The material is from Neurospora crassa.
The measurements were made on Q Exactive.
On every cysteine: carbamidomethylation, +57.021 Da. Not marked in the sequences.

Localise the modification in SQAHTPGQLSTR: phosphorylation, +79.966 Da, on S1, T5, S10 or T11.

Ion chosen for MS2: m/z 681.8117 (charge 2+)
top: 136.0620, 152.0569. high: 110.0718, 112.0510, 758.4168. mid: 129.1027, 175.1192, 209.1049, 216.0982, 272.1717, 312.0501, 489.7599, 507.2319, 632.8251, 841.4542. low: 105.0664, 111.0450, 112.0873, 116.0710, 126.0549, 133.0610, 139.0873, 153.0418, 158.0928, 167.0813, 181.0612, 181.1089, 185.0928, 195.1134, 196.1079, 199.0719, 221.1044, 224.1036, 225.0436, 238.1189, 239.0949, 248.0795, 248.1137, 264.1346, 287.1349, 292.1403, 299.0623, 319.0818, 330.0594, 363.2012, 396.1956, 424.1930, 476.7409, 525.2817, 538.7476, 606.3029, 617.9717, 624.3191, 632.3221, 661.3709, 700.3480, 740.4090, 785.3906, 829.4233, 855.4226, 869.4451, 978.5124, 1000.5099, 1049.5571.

The modification is located at T5, i.e. SQAHT(ph)PGQLSTR. Localization to T5 is in line with b2 at 216.0982, b4 at 424.1930 and y9^2 at 538.7476; localization to S1 is not. Take y3 at 363.2012, y6 at 661.3709 and y7 at 758.4168: this evidence fits T5 and not S10. Fits T5, not T11: y3 at 363.2012, y6 at 661.3709 and y7 at 758.4168.

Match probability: 99%
Peak identities: 110.0718 (imm(H)); 112.0873 (imm(R-17)); 158.0928 (y1-17); 175.1192 (y1); 199.0719 (b2-17); 216.0982 (b2); 287.1349 (b3); 363.2012 (y3); 396.1956 (a4); 424.1930 (b4); 489.7599 (y9-98^2); 507.2319 (b5-98); 525.2817 (y10-98^2); 538.7476 (y9^2); 632.8251 (prec-98^2); 661.3709 (y6); 740.4090 (y7-18); 758.4168 (y7); 841.4542 (y8-98); 978.5124 (y9-98); 1049.5571 (y10-98)